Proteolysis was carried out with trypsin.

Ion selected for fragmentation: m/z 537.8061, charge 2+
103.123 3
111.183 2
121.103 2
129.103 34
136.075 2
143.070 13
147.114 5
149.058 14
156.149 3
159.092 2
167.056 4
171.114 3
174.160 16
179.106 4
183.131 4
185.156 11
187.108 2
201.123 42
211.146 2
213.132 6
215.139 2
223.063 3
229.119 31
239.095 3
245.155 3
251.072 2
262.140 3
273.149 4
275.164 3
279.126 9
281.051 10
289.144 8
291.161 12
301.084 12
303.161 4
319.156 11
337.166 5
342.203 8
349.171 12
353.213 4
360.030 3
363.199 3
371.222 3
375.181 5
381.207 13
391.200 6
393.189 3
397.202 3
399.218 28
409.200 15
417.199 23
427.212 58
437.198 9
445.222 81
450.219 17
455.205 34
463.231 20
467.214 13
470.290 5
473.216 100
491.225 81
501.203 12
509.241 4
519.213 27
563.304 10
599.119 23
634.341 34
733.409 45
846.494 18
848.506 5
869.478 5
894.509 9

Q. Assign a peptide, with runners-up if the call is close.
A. DLIVAITSDK (prob. 99%)

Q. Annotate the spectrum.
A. y1-H2O (129.10), y1 (147.11), a2 (201.12), b2 (229.12), y2 (262.14), y5-H2O^2 (273.15), b3 (342.20), y3 (349.17), int(ITSD) (417.20), y4 (450.22), y5 (563.30), y6 (634.34), y7 (733.41), y8 (846.49)

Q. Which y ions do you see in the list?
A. y1, y2, y3, y4, y5, y6, y7 and y8.